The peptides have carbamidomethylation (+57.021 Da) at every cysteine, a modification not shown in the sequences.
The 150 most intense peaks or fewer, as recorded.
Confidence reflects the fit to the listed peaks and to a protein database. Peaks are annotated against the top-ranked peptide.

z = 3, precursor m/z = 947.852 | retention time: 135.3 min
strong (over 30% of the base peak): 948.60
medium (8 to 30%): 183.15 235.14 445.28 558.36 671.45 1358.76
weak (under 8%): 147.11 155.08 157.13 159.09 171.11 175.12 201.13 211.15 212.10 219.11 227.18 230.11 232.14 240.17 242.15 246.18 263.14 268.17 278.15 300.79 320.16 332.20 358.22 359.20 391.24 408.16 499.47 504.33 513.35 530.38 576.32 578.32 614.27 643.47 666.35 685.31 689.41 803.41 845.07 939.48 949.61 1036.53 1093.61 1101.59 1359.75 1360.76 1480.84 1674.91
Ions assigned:
mz,ion
235.14,a2
1358.76,y12
147.11,y1
803.41,y7
1674.91,y15
666.35,y6
263.14,b2
358.22,int(PIF)
320.16,b3
268.17,int(GPI)
246.18,y2
Assignment: VYGPIFTLYLGMKPFVVLHGYEAVK (0.90)
Calculated monoisotopic mass: 2840.5339 Da
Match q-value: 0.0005
Source protein: Cytochrome P450 2C11 (Cyp2c11, P08683)

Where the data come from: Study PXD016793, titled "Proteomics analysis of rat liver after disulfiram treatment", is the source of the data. Sample organism: Rattus norvegicus. Enzyme used for proteolysis: trypsin. Note that the data were acquired on Q Exactive with HCD fragmentation.